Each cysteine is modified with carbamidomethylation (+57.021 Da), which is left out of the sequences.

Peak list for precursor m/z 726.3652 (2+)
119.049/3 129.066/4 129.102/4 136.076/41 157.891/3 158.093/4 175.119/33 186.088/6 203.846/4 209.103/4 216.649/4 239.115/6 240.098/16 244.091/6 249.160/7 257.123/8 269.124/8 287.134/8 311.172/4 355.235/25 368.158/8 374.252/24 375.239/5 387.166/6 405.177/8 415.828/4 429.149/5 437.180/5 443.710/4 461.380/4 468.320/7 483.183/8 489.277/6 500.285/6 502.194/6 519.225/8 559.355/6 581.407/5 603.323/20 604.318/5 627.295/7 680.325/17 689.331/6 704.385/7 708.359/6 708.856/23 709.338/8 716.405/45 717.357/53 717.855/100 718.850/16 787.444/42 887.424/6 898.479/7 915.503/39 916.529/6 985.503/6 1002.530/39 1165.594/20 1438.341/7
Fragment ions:
- 175.119: y1 +R
- 374.252: y3 +AK
- 489.277: y4 +D
- 603.323: y5 +N
- 716.405: y6 +L
- 787.444: y7 +A
- 915.503: y8 +Q
- 1002.530: y9 +S
- 1165.594: y10 +Y
- 186.088: b2 +QG
- 287.134: b3 +T
- 898.479: y8-NH3
- 985.503: y9-NH3
- 269.124: b3-H2O
- 519.225: b5-H2O
- 158.093: a2
- 717.357: parent-H2O 2+
- 717.855: parent-NH3 2+
- 136.076: imm(Y)
Best match: QGTYSQALNDAKR
Posterior probability: 99%
Modified residues: none
Chemical formula: C60H98N20O22
Calculated mass: 1450.7165 Da
Precursor error: -0.4 ppm
Bonds covered: 10 of 12
Source protein: FAS-associated factor 2 (FAF2, Q96CS3)
Location: 156-168
Order not shown by the fragments: Q1-G2, A11-K12

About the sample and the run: Source species: Homo sapiens. Fragmentation mode: HCD.